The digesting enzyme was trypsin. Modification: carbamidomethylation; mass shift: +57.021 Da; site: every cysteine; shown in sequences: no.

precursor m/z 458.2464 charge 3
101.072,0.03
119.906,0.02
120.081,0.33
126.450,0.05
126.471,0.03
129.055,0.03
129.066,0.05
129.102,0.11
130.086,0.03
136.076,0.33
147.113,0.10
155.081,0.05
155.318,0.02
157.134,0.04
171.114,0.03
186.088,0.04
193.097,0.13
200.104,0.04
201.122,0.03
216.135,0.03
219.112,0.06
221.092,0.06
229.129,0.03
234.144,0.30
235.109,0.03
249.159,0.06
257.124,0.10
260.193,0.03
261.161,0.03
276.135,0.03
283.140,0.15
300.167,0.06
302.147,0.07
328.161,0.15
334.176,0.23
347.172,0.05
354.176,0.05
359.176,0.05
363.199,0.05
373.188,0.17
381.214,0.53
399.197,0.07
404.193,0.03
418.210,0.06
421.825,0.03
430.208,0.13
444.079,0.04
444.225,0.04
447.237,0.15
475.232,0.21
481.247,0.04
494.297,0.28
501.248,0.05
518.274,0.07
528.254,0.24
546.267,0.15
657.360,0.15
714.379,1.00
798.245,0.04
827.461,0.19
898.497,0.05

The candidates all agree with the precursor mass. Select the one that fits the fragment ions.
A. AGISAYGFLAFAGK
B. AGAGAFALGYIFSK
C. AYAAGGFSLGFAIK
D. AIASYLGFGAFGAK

Answer: B

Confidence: 0.99
Fragment ions: 147.11 y1 | 234.14 y2 | 381.21 y3 | 494.30 y4 | 657.36 y5 | 714.38 y6 | 827.46 y7 | 898.50 y8 | 129.07 b2 | 200.10 b3 | 257.12 b4 | 328.16 b5 | 475.23 b6 | 546.27 b7 | 129.10 y1-H2O | 130.09 y1-NH3 | 216.14 y2-H2O | 363.20 y3-H2O | 528.25 b7-H2O | 101.07 a2 | 229.13 a4 | 300.17 a5 | 447.24 a6 | 518.27 a7 | 171.11 int. LG | 186.09 int. GAG | 193.10 int. GY-CO | 219.11 int. AF | 221.09 int. GY | 235.11 int. FS | 261.16 int. IF | 276.14 int. GAF | 334.18 int. LGY | 347.17 int. AGAF | 481.25 int. GYIF | 120.08 immonium F | 136.08 immonium Y